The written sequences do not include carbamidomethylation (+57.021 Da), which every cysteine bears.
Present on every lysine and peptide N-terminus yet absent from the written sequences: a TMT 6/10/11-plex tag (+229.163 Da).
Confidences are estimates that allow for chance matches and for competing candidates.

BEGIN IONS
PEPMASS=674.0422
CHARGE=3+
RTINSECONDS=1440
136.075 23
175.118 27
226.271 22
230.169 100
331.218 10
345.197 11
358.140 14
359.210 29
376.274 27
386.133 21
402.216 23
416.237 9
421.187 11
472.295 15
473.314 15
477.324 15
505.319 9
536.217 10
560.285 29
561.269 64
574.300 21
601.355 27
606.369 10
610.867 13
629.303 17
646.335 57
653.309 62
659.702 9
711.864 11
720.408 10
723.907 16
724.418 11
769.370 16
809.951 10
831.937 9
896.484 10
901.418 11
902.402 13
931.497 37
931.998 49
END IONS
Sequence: GDATPEGEKATEK, probability 90%
Mods: only the fixed ones | Chemical formula: C78[13C]12H149N18[15N]3O30 | Explained intensity: 25% | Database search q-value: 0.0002 | Organism: Homo sapiens | Observed mass: 2019.105 Da | Order not fixed by the main ion series: G1-D2, A3-T4, P5-E6, G7-A10
Fragment ions: 230.169: intact tag, 376.274: y1+, 402.216: b2+, 574.300: b4+, 723.907: y9++, 610.867: y7++, 809.951: y11++, 606.369: y3+, 505.319: y2+

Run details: The sample analysed here came from Homo sapiens. Sample conditions: strain: SaOS-2; material: osteosarcoma cells; tmt mix: MST4 overexpression and empty vector control, three replicates each. Protease for the digest: trypsin. MS instrument: Orbitrap Fusion | fragmentation: HCD.